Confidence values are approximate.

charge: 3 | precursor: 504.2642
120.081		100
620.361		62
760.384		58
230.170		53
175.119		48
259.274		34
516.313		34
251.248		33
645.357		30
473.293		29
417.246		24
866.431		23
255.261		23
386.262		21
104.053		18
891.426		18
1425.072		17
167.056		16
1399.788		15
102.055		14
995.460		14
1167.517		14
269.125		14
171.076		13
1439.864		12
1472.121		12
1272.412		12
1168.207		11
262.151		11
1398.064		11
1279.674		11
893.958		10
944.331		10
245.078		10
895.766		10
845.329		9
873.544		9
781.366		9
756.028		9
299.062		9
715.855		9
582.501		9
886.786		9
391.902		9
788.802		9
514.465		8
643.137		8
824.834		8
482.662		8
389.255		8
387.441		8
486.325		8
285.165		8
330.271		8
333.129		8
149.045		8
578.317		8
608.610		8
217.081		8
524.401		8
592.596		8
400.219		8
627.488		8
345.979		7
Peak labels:
y1 +R 175.119
y3 +LE 417.246
y4 +V 516.313
y5 +E 645.357
y6 +D 760.384
y7 +M 891.426
b3 +FK(+229.16)D 620.361
b5 +MD 866.431
y3-NH3 400.219
internal-DE-CO 217.081
internal-DE 245.078
internal-K(+229.16)D 473.293
imm. E 102.055
imm. M 104.053
imm. F 120.081
whole tag 230.170
Top hit: FK(+229.16)DMDEVLER - confident
Mods: a TMT 6/10/11-plex tag on K2; Elemental formula: C63[13C]4H108N15[15N]O21S; Theoretical neutral mass: 1509.7700 Da; Error: +0.5 ppm; Bond coverage: 6 of 9; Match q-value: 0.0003; Precursor neutral mass: 1509.771 Da; Residues the ladder does not order: F1-D3, L8-E9

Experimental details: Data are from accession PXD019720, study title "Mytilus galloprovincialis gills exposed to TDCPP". Sample source (organism): Mytilus galloprovincialis. Experimental condition: run type: fraction series; material: gills; mixed conditions: control, solvent control (acetone) and TDCPP 10 µg/L at 7 and 28 days; extract: high pH reversed-phase peptide fraction; fraction: fraction 1. The digestion used trypsin. Instrument | LTQ Orbitrap Elite.